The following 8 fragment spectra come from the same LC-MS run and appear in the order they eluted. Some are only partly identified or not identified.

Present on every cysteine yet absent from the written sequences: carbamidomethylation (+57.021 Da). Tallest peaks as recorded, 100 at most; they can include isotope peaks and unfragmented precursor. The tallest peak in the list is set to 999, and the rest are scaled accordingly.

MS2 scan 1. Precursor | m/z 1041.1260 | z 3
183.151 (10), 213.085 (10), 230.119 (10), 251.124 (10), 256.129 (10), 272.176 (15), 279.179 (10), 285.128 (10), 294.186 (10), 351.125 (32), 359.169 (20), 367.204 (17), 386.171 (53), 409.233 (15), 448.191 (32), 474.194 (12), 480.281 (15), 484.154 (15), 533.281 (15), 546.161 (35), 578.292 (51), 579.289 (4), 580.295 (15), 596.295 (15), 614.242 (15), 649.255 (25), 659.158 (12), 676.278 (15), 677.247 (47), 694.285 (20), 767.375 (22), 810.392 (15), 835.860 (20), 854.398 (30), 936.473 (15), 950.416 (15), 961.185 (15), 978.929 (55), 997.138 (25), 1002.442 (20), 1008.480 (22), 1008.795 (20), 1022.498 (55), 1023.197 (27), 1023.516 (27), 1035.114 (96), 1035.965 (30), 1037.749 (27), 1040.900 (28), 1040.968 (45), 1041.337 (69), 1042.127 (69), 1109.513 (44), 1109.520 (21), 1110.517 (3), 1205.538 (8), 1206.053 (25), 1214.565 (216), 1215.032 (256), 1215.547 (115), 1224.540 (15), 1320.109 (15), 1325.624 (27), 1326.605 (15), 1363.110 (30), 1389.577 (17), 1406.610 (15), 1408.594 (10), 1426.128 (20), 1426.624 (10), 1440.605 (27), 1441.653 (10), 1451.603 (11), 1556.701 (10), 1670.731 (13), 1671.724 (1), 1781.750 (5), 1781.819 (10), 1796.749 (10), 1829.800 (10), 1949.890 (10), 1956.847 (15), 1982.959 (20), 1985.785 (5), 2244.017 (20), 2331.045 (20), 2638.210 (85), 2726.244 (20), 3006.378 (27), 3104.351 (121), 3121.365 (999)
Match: QTSS(ph)PLPSSSLGTQTEDTDSPASGETAHPR - 50%; QTS(ph)SPLPSSSLGTQTEDTDSPASGETAHPR - 25%; QT(ph)SSPLPSSSLGTQTEDTDSPASGETAHPR - 20%
Neutral mass: 3120.356 Da
Peak annotations for the leading candidate:
mz,ion
3121.365,precursor
1214.565,y24++
1035.114,precursor-H2O+++
2638.210,y26
1022.498,y10
978.929,y19++
386.171,b4-H3PO4
677.247,b6-NH3
854.398,y8
1325.624,y13
1440.605,y14
1206.053,y24-NH3++
767.375,y7
1008.480,precursor-H3PO4+++
1109.520,y11
694.285,b6
835.860,y16++
2244.017,y22
2331.045,y23
272.176,y2
409.233,y3
596.295,b6-H3PO4
676.278,b6-H2O
950.416,y18++
1224.540,y12
1956.847,y19
1670.731,y16
213.085,b2-NH3
256.129,internal SPA
1796.749,b17
1205.538,y24-H2O++
1781.750,y17-NH3
1110.517,y11 M+1
1671.724,y16 M+1

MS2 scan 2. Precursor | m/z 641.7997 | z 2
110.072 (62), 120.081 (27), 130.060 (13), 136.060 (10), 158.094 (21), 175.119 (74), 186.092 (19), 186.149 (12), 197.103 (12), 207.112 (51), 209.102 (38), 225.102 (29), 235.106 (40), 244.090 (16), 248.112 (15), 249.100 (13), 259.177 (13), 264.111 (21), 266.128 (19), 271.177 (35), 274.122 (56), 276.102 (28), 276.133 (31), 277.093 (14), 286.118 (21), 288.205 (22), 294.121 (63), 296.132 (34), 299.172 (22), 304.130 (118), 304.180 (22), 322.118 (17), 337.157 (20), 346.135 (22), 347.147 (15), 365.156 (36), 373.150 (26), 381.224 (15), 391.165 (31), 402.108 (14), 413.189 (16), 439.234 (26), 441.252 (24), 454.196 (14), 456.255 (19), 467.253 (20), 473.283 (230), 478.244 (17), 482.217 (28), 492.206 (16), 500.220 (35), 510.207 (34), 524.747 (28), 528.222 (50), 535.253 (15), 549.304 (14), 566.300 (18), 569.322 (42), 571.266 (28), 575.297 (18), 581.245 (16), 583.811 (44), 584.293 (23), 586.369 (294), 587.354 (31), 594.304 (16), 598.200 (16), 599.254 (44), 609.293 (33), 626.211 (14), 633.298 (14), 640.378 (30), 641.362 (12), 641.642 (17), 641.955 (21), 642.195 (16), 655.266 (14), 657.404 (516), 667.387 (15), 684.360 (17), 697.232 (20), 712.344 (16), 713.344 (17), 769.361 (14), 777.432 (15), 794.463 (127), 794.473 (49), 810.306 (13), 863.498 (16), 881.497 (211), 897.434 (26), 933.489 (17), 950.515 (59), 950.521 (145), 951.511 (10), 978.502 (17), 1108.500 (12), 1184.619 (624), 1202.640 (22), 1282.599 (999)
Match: SFS(ph)SHALGQLR - 99%
Share of listed intensity explained: 61% | Neutral mass: 1281.585 Da
Peak annotations:
mz,ion
1282.599,precursor
657.404,y6
586.369,y5
473.283,y4
881.497,y8
794.463,y7
304.130,b3-H3PO4
175.119,y1
110.072,Imm-H
950.515,y9-H3PO4
207.112,a2
528.222,b5-H3PO4
599.254,b6-H3PO4
235.106,b2
209.102,internal HA
271.177,y2-NH3
391.165,b4-H3PO4
524.747,y9++
120.081,Imm-F
897.434,b9-H3PO4
441.252,y8++
299.172,internal LGQ
288.205,y2
158.094,y1-NH3
697.232,b6
456.255,y4-NH3
712.344,b7-H3PO4
863.498,y8-H2O
777.432,y7-NH3
769.361,b8-H3PO4
549.304,y10-H3PO4++
402.108,b3
633.298,precursor-NH3++
810.306,b7
1108.500,b10
951.511,y9-H3PO4 M+1

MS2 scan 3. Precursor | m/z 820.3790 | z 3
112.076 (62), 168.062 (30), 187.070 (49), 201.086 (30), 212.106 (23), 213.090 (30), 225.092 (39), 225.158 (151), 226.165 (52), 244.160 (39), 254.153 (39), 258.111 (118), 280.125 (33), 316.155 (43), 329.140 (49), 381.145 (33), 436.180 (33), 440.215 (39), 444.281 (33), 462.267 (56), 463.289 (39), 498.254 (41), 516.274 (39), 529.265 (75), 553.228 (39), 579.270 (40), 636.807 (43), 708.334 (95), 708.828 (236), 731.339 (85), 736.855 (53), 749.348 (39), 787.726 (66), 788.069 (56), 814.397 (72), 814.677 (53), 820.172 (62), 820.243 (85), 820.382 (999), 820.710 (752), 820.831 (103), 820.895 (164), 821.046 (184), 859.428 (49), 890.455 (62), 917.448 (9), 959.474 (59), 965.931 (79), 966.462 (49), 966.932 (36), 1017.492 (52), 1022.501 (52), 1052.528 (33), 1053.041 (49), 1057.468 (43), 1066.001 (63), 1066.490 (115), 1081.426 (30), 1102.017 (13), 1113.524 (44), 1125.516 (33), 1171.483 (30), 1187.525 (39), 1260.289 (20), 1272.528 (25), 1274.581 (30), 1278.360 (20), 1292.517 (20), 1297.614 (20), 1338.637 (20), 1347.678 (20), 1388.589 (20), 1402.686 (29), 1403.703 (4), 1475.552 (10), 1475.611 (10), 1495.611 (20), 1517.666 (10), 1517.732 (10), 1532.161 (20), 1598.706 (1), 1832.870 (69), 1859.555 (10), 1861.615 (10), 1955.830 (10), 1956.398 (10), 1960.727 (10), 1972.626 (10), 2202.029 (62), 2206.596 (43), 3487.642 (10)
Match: AGEASLDSLDEVSKS(ph)PTSATANTK - 40%; AGEASLDSLDEVSKSPTSATANT(ph)K - 25%; AGEASLDSLDEVSKSPTSAT(ph)ANTK - 15%; something unlisted - 20%
Neutral mass: 2458.115 Da
Peak annotations for the leading candidate:
mz,ion
820.382,precursor+++
820.710,precursor+++ M+1
821.046,precursor+++ M+2
258.111,b3
731.339,b8
965.931,y18++
529.265,b6
1832.870,y18-H3PO4
787.726,precursor-H3PO4+++
1066.001,y20++
890.455,y9
2202.029,y21
959.474,y10-H3PO4
1022.501,y19++
859.428,y17-H3PO4++
329.140,b4
636.807,y12++
1057.468,y10
516.274,y5-H2O
1187.525,b12
1052.528,y21-H3PO4++
1274.581,b13
1402.686,b14
1517.732,y15-H3PO4
1598.706,y15-NH3

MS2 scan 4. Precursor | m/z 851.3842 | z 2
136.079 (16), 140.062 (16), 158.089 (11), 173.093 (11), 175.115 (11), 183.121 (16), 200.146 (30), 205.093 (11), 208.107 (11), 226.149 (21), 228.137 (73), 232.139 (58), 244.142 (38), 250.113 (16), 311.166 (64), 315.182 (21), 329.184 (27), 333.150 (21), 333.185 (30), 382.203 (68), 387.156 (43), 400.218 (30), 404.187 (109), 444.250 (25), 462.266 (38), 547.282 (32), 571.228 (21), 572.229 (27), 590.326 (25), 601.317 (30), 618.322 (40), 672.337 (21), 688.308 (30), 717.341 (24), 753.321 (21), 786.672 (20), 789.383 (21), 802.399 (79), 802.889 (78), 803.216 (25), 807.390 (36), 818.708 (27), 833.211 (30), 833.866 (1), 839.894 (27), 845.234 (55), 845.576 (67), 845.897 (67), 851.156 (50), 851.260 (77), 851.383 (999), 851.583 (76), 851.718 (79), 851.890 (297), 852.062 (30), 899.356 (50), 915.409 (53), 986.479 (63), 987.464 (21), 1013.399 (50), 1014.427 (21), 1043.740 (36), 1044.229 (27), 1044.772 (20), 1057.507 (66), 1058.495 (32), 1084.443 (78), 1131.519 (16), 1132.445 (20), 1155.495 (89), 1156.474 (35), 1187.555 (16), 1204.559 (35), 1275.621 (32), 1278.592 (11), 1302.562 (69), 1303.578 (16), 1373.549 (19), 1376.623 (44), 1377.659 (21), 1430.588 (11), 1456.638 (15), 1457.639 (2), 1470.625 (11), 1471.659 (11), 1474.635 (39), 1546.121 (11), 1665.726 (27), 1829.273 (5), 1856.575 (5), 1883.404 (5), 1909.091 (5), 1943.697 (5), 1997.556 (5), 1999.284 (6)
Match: NITAFAANAEQS(ph)ATGR - 75%; NITAFAANAEQSAT(ph)GR - 20%
Neutral mass: 1700.754 Da
Peak annotations for the leading candidate:
mz,ion
851.383,precursor++
851.890,precursor++ M+1
1155.495,y11
802.399,precursor-H3PO4++
1084.443,y10
228.137,b2
1302.562,y12
382.203,b4-H2O
1057.507,y11-H3PO4
311.166,b3-H2O
986.479,y10-H3PO4
232.139,y2
915.409,y9-H3PO4
899.356,y8
1013.399,y9
618.322,b6
1474.635,y14
1204.559,y12-H3PO4
547.282,b5
1275.621,y13-H3PO4
333.185,y3
400.218,b4
601.317,y6-H3PO4
329.184,b3
590.326,a6
315.182,y3-H2O
571.228,y5
672.337,b7-NH3
1456.638,y14-H2O
173.093,internal TA
1470.625,b14
1457.639,y14-H2O M+1

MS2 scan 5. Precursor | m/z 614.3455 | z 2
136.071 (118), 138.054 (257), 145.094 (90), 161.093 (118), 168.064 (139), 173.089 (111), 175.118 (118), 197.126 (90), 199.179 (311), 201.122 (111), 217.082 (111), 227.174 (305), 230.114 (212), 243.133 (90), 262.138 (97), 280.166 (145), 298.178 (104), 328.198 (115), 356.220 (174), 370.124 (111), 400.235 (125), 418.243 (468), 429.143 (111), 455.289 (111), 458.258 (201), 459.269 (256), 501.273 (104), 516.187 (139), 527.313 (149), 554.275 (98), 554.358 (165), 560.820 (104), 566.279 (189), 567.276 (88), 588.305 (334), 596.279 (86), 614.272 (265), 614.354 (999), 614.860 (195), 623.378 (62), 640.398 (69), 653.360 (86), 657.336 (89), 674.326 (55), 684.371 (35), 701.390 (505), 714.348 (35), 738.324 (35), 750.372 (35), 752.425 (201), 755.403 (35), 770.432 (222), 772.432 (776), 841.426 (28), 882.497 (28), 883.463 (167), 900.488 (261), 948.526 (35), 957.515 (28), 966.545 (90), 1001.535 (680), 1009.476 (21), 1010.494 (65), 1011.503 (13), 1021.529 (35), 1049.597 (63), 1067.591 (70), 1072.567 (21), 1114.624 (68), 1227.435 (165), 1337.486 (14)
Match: ILEVVSEPVTAA - 99%
Share of listed intensity explained: 21% | Neutral mass: 1226.676 Da
Peak annotations:
mz,ion
199.179,a2
227.174,b2
770.432,b7
458.258,y5
752.425,b7-H2O
356.220,b3
554.358,b5
161.093,y2
455.289,b4
262.138,y3
966.545,b9
1067.591,b10
1049.597,b10-H2O
623.378,b6-H2O
674.326,y7
755.403,y8-H2O
948.526,b9-H2O

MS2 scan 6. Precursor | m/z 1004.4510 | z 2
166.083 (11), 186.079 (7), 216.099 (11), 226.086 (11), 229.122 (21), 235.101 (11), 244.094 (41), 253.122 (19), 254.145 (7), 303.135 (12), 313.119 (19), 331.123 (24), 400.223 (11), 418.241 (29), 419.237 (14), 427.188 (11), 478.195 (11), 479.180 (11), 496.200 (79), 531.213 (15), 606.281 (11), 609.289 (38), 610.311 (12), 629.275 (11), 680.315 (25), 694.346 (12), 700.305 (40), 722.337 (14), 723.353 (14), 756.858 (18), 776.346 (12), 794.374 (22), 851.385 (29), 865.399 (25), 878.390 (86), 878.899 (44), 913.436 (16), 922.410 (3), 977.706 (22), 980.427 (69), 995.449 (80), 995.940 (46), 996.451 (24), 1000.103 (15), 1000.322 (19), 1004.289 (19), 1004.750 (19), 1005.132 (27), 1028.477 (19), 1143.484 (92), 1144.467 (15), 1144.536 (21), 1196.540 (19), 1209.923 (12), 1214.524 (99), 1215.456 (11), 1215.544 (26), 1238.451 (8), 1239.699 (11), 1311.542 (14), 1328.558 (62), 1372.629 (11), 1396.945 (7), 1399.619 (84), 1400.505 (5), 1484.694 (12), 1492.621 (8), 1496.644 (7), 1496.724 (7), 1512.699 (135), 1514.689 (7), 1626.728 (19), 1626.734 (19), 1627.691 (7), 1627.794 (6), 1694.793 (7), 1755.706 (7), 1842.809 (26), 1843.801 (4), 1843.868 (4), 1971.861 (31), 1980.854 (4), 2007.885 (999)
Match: KT(ph)WLQKVHMS(ph)PEHLN - 45%; something unlisted - 55%
Neutral mass: 2006.887 Da
Peak annotations:
mz,ion
1512.699,y12
1143.484,y9
1399.619,b10
995.449,precursor-H2O++
496.200,b3
700.305,b10++
609.289,b4
229.122,y2-NH3
756.858,y12++
478.195,b3-H2O
479.180,b3-NH3
1496.644,b11

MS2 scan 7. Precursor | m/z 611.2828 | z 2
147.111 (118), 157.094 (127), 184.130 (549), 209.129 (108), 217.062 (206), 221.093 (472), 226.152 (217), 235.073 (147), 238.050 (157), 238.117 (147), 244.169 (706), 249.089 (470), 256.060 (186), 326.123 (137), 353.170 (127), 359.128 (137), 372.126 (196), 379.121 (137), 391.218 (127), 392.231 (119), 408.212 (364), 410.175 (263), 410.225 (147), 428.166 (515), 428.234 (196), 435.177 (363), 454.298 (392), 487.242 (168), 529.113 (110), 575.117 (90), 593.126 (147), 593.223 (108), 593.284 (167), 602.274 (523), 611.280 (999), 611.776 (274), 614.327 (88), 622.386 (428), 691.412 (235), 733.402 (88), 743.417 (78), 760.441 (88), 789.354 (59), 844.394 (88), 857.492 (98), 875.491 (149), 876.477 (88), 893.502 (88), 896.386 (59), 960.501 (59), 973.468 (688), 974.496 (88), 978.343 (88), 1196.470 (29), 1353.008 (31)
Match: M(ox)TPSS(ph)PAPLPK - 95%
Share of listed intensity explained: 49% | Neutral mass: 1220.551 Da
Peak annotations:
mz,ion
611.280,precursor++
244.169,y2
973.468,y9
602.274,precursor-H2O++
221.093,a2
249.089,b2
622.386,y6
454.298,y4
611.776,precursor++ M+1
691.412,y7-H3PO4
226.152,y2-H2O
487.242,y9++
875.491,y9-H3PO4
147.111,y1

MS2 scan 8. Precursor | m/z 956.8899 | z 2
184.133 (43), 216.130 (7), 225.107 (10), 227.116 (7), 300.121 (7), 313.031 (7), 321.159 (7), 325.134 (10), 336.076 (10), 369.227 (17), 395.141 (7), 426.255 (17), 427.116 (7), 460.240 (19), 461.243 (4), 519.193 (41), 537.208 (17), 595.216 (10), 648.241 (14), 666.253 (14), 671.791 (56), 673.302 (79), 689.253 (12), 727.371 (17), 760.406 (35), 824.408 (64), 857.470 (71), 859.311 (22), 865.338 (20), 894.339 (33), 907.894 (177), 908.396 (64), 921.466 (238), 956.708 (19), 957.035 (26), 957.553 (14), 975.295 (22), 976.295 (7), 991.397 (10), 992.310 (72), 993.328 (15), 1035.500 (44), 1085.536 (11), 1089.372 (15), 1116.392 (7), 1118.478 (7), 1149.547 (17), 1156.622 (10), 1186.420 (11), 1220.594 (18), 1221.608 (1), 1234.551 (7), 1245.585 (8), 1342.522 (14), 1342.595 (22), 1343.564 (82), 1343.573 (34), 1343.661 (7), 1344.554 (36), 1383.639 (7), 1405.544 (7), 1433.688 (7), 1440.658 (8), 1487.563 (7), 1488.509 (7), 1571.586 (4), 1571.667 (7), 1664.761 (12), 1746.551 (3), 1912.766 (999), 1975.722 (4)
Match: T(ph)M(ox)SGGYANNPPPGM(ox)GPPR - 60%; TM(ox)S(ph)GGYANNPPPGM(ox)GPPR - 25%
Neutral mass: 1911.765 Da
Peak annotations for the leading candidate:
mz,ion
1912.766,precursor
921.466,y9
907.894,precursor-H3PO4++
992.310,b9
824.408,y8
908.396,precursor-H3PO4++ M+1
1035.500,y10
760.406,y8-CH4SO
894.339,b9-H3PO4
975.295,b9-NH3
1220.594,y12
369.227,y3
1149.547,y11
1089.372,b10
666.253,b7-H3PO4
1186.420,b11
595.216,b6-H3PO4
991.397,b10-H3PO4
1440.658,y14
976.295,b9-NH3 M+1
1383.639,y13
1433.688,y15-CH4SO
1221.608,y12 M+1

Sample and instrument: Experimental condition: organism: Physcomitrella patens. Protein digestion was performed with trypsin. Instrument for these spectra: TripleTOF 5600.